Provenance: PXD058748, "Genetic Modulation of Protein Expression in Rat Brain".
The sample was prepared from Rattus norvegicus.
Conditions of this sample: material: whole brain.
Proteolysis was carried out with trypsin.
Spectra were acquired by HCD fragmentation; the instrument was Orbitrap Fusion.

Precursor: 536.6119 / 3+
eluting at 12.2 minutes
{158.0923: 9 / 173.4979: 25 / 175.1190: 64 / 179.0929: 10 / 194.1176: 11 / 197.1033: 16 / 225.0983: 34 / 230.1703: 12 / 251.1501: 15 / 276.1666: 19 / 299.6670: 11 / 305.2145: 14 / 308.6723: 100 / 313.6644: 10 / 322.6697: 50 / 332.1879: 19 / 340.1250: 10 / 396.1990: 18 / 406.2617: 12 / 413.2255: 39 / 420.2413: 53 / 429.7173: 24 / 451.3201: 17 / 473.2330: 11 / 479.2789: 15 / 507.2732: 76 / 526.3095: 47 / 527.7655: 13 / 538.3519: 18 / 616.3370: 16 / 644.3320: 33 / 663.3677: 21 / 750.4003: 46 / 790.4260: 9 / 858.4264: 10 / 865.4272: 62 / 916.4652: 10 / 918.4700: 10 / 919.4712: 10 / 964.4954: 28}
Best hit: [TMTpro]-DSHVDSHLHTR (0.99)
Intensity explained: 74% | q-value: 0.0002 | Protein match: Aminomethyltransferase (Amt, Q5XI85) | Protein positions: 63-73 | Taxon: Rattus norvegicus | Observed mass: 1606.814 Da
Assigned peaks:
mz,ion
507.2732,b2
175.1190,y1
865.4272,y7
420.2413,b1
322.6697,b3++
526.3095,y4
750.4003,y6
413.2255,y3
225.0983,internal SH
644.3320,b3
964.4954,y8
429.7173,b5++
663.3677,y5
276.1666,y2
332.1879,y5++
396.1990,y3-NH3
616.3370,a3
197.1033,internal SH-CO
479.2789,a2
251.1501,internal HL
305.2145,tag ion
473.2330,b6++
858.4264,b5
340.1250,internal DSH
313.6644,b3-H2O++
158.0923,y1-NH3